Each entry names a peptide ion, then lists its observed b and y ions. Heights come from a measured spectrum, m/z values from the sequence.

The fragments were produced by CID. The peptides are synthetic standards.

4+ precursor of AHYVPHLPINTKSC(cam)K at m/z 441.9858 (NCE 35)
147.113(4) "y1";
154.075(1) "y2++";
197.591(3) "y3++";
208.444(1) "y5+++";
209.103(37) "b2";
236.121(5) "b4++";
246.459(1) "y6+++";
273.482(2) "b7+++";
284.153(3) "y7+++";
284.648(3) "b5++";
307.143(2) "y2";
312.163(5) "y5++";
316.504(5) "y8+++";
353.177(78) "b6++";
354.199(24) "y9+++";
369.184(6) "y6++";
372.167(9) "b3";
381.542(2) "b10+++";
394.175(24) "y3";
409.719(47) "b7++";
415.224(6) "b11+++";
432.236(84) "y11+++";
458.245(4) "b8++";
465.259(39) "y12+++";
471.235(7) "b4";
474.253(100) "y8++";
486.933(2) "b13+++";
514.787(56) "b9++";
519.613(46) "y13+++";
522.270(13) "y4";
530.795(54) "y9++";
540.277(9) "b14+++";
565.300(12) "y14+++";
568.288(9) "b5";
571.809(13) "b10++";
599.324(11) "y10++";
622.333(11) "b11++";
623.318(15) "y5";
647.850(16) "y11++";
686.380(2) "b12++";
697.385(2) "y12++";
705.347(16) "b6";
737.361(12) "y6";
809.912(1) "b14++";
818.431(4) "b7";
850.445(1) "y7";
915.484(1) "b8";
947.498(3) "y8";
1028.568(1) "b9";
1060.582(1) "y9"

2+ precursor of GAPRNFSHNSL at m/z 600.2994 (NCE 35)
219.134(2) "y2";
226.119(1) "b3";
279.138(1) "y5++";
322.169(1) "b6++";
333.177(4) "y3";
352.672(1) "y6++";
382.220(4) "b4";
409.693(1) "y7++";
434.215(15) "b8++";
470.236(11) "y4";
491.236(100) "b9++";
496.263(2) "b5";
534.752(97) "b10++";
536.270(53) "y9++";
557.268(7) "y5";
571.789(2) "y10++";
643.331(11) "b6";
704.336(1) "y6";
730.363(15) "b7";
818.379(3) "y7";
867.422(28) "b8";
974.480(1) "y8";
981.465(1) "b9";
1068.497(1) "b10";
1071.533(3) "y9"

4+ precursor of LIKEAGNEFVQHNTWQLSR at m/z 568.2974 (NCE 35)
175.119(2) "y1";
178.139(1) "b3++";
188.121(1) "y3++";
227.175(14) "b2";
252.150(3) "y4++";
262.151(6) "y2";
278.179(1) "b5++";
345.190(9) "y5++";
355.270(5) "b3";
363.711(2) "b7++";
375.235(30) "y3";
390.532(7) "y9+++";
395.714(3) "y6++";
423.555(6) "y10+++";
428.232(27) "b8++";
452.735(3) "y7++";
456.242(4) "b12+++";
472.577(14) "y11+++";
484.313(5) "b4";
501.766(21) "b9++";
503.294(42) "y4";
521.265(8) "y8++";
527.939(20) "b14+++";
551.301(21) "b10++";
553.606(14) "y13+++";
555.350(18) "b5";
572.613(1) "y14+++";
585.294(21) "y9++";
589.965(16) "b15+++";
596.292(4) "y15+++";
612.372(7) "b6";
615.330(2) "b11++";
632.651(2) "b16+++";
634.828(77) "y10++";
639.306(4) "y16+++";
670.346(9) "b17+++";
689.373(14) "y5";
699.357(13) "b18+++";
708.363(100) "y11++";
726.414(7) "b7";
740.881(5) "b13++";
772.884(18) "y12++";
790.421(4) "y6";
791.405(41) "b14++";
829.905(1) "y13++";
855.457(11) "b8";
858.416(3) "y14++";
884.444(5) "b15++";
893.935(1) "y15++";
904.464(2) "y7";
948.474(5) "b16++";
958.456(3) "y16++";
1002.525(2) "b9";
1005.016(1) "b17++";
1022.503(1) "y17++";
1041.522(1) "y8";
1048.532(1) "b18++";
1101.594(1) "b10";
1169.581(1) "y9";
1229.652(1) "b11"

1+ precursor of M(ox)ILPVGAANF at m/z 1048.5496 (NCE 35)
351.166(1) "y3";
374.211(5) "b3";
422.203(1) "y4";
471.264(1) "b4";
479.225(3) "y5";
570.332(10) "b5";
578.293(1) "y6";
627.353(3) "b6";
675.346(100) "y7";
698.391(12) "b7";
769.428(20) "b8";
788.430(28) "y8";
883.471(17) "b9";
901.514(1) "y9"